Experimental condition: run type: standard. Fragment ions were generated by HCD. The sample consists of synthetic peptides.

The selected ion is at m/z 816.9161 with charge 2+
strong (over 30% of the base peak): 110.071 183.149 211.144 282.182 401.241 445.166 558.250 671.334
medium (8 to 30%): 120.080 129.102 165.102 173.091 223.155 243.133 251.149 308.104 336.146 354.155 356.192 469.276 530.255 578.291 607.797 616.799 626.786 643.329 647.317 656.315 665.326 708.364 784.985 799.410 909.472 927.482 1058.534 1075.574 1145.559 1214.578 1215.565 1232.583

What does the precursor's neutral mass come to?
1631.818 Da, found by subtracting 1.00728 from the m/z and multiplying the difference by 2.

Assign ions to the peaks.
445.17 = b3, 558.25 = b4, 671.33 = b5, 183.15 = int(PL-CO), 211.14 = int(PL), 401.24 = y4, 282.18 = int(PLA), 110.07 = imm H, 1232.58 = b10, 530.26 = a4, 1058.53 = b8, 656.32 = b11-H2O++, 1214.58 = b10-H2O, 665.33 = b11++, 251.15 = int(HI), 616.80 = b10++, 927.48 = b7, 120.08 = imm F, 1215.57 = b10-NH3, 1145.56 = b9, 173.09 = y2-H2O, 1075.57 = y10, 308.10 = b2, 607.80 = b10-H2O++, 909.47 = b7-H2O, 223.16 = int(HI-CO)

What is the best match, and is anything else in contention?
FC[Carbamidomethyl]HILKQMSSPLAT (confidence 99%)